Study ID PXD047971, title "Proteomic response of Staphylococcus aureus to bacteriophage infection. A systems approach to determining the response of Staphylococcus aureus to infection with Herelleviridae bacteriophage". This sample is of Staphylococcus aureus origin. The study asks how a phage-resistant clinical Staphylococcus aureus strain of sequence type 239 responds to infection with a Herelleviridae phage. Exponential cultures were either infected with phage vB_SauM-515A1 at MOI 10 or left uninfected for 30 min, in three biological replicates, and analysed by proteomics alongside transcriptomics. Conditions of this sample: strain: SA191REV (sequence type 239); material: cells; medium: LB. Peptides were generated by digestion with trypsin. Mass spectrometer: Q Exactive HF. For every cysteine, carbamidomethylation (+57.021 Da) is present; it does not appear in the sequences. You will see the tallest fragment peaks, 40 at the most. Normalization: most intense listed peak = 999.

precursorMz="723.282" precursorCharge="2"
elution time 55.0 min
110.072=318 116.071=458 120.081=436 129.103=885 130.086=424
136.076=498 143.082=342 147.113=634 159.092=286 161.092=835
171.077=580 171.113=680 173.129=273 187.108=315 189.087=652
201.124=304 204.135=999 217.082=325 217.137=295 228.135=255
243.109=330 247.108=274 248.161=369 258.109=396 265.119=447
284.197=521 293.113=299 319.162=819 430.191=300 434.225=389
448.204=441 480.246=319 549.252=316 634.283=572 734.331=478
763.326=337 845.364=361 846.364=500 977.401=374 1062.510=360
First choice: TSSEM[Oxidation]MEWEDGK
Reliability: low, 55%
Alternatives: TSSEMM[Oxidation]EWEDGK [low, 45%]
Positional isomers that this scan does not fully resolve.
From protein: Large ribosomal subunit protein bL31B (rpmE2, P66195); Protein positions: 30-41; Species: Staphylococcus aureus; Neutral mass: 1444.549 Da
Identified fragments, taking the likeliest candidate:
129.103  y1-18
130.086  y1-17
147.113  y1
159.092  immonium W
161.092  a2
171.077  b2-18
187.108  y2-17
189.087  b2
204.135  y2
217.082  int. SE
258.109  b3-18
319.162  y3
430.191  y4-18
448.204  y4
634.283  y5
763.326  y6
977.401  y8-64
Apparently also in the isolation window: VAIVTVQGQDGETK (2+, m/z 722.89): b2 171.113, y2 248.161, b3 284.197, y4 434.225, y5 549.252, y7 734.331, y10 1062.510